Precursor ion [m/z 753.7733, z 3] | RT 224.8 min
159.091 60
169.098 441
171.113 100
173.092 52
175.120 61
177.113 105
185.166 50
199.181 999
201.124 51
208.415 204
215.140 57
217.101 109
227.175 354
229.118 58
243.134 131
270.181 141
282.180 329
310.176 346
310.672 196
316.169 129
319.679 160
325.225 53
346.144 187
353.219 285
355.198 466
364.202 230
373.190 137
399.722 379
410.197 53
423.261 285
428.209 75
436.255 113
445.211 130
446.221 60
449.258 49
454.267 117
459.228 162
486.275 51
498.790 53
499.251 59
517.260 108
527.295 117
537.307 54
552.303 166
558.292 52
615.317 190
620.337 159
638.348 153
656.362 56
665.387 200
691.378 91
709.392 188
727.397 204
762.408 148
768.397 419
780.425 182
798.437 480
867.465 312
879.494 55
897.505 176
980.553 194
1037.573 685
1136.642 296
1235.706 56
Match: IIPAIATTTAAVVGLVCLELYK
Match probability: 99%
Elemental formula: C105H179N23O29S
Monoisotopic mass: 2258.2960 Da
Mass error: +0.9 ppm
Share of listed intensity explained: 50%
Cleavages seen: 11 of 21
Protein's organism: Felis catus
Precursor neutral mass: 2258.298 Da
Residues whose order the peaks leave open: P3-A11, Y21-K22
Fragment matches:
| m/z | ion |
|---|---|
| 199.181 | a2 |
| 227.175 | b2 |
| 270.181 | int AVV |
| 282.180 | int IPA |
| 310.176 | y2 |
| 316.169 | int LVC |
| 346.144 | int CLE |
| 353.219 | int PAIA |
| 373.190 | int GLVC |
| 423.261 | y3 |
| 445.211 | int VCLE |
| 454.267 | int PAIAT |
| 459.228 | int CLEL |
| 552.303 | y4 |
| 665.387 | y5 |
| 768.397 | y6 |
| 867.465 | y7 |
| 980.553 | y8 |
| 1037.573 | y9 |
| 1136.642 | y10 |
| 1235.706 | y11 |

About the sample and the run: The biological material was derived from Felis catus. Proteolysis: trypsin. Instrument used: Q Exactive HF. Fragmentation used: HCD.